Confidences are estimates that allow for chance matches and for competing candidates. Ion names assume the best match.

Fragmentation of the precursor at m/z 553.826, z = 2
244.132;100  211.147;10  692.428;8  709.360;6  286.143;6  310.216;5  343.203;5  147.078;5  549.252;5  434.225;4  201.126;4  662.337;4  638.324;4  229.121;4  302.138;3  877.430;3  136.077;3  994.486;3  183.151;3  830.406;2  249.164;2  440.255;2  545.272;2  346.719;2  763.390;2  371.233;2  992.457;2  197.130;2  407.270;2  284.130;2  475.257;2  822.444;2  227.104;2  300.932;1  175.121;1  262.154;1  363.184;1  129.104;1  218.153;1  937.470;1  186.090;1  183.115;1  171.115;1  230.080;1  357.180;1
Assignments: 175.121 = y1 +R; 692.428 = y6; 346.719 = y6²⁺; 302.138 = b3 +VSD
Interpretation: VSDIPVHALR
Probability correct: 90%
Mods: none | Formula: C49H83N15O14 | Theoretical neutral mass: 1105.6244 Da | Intensity explained: 7% | Precursor neutral mass: 1105.637 Da | Residues whose order the peaks leave open: V1-D3, P5-L9

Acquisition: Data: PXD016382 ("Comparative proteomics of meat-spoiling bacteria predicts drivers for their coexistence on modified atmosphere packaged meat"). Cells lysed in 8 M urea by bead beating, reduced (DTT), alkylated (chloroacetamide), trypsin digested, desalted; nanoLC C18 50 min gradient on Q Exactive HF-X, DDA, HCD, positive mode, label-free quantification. The sample: material: bacterial cells; medium: meat simulation medium; time: exponential growth phase. The digest was prepared with trypsin. Setup: Q Exactive HF-X, HCD.